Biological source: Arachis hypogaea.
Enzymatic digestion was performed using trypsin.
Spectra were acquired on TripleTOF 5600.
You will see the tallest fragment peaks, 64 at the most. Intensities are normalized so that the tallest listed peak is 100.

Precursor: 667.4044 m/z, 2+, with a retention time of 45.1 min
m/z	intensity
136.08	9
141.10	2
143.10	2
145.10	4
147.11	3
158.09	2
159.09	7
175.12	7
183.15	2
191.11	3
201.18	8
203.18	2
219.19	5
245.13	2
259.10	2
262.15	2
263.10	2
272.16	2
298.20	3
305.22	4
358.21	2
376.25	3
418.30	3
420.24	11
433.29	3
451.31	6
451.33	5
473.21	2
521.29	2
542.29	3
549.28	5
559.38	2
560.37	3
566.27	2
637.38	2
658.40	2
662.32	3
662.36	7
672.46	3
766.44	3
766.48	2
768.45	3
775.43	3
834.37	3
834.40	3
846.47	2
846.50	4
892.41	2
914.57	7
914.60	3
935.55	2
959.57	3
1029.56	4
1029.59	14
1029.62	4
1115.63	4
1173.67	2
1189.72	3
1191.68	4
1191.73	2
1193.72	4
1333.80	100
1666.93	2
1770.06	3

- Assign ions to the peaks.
  175.12 (y1 +R), 262.15 (y2 +S), 914.57 (y8), 420.24 (b1 +(+304.21)-N(+0.98)), 549.28 (b2 +E), 662.36 (b3 +I), 846.50 (b5 +LA), 959.57 (b6 +L), 158.09 (y1-NH3), 245.13 (y2-NH3), 358.21 (y3-NH3), 521.29 (a2), 658.40 (precursor-H2O(2+)), 1333.80 (precursor)

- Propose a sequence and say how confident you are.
  - (+304.21)-N(+0.98)EILALLSR | 0.99

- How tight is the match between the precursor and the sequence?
  The error is +1.7 ppm, given a calculated m/z of 667.4033.

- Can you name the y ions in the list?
  y1, y2 and y8.

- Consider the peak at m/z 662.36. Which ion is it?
  m/z 662.36 is due to b3, that is, the first 3 residues (NEI), charge 1+.